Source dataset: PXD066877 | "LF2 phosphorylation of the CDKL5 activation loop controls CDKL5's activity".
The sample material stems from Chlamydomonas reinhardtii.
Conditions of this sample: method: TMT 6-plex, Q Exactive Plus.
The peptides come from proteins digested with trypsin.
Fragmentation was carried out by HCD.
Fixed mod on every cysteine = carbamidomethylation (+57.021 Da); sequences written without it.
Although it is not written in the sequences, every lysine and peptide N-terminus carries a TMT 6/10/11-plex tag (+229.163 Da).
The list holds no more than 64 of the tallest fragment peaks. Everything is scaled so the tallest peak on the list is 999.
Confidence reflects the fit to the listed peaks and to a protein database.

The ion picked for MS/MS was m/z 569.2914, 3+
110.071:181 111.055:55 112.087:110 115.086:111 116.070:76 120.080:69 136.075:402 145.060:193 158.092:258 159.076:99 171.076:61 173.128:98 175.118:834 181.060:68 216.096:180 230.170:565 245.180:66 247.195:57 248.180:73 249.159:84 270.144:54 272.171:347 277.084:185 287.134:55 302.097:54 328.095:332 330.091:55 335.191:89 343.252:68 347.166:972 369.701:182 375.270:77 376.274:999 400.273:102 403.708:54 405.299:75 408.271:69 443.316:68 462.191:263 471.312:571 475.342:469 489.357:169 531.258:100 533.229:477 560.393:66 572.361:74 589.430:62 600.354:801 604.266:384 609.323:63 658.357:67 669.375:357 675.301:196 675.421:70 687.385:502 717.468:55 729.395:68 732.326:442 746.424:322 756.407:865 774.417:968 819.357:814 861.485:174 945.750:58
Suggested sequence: LGAESSISGAAADGDR (confidence 99%)
Modified residues: only the fixed ones; Molecular formula: C66[13C]4H117N20[15N]O28; Precursor mass error: +2.5 ppm; Matched intensity: 66%; Cleavages seen: 14 of 15; Residues whose order the peaks leave open: G14-D15
Peak labels: 175.118 y1, 347.166 y3, 462.191 y4, 533.229 y5, 604.266 y6, 675.301 y7, 732.326 y8, 819.357 y9, 343.252 b1, 400.273 b2, 471.312 b3, 600.354 b4, 687.385 b5, 774.417 b6, 158.092 y1-NH3, 669.375 b5-H2O, 756.407 b6-H2O, 443.316 a3, 572.361 a4, 746.424 a6, 145.060 SG internal, 216.096 SGA internal, 287.134 SGAA internal, 112.087 immonium R-NH3, 230.170 whole tag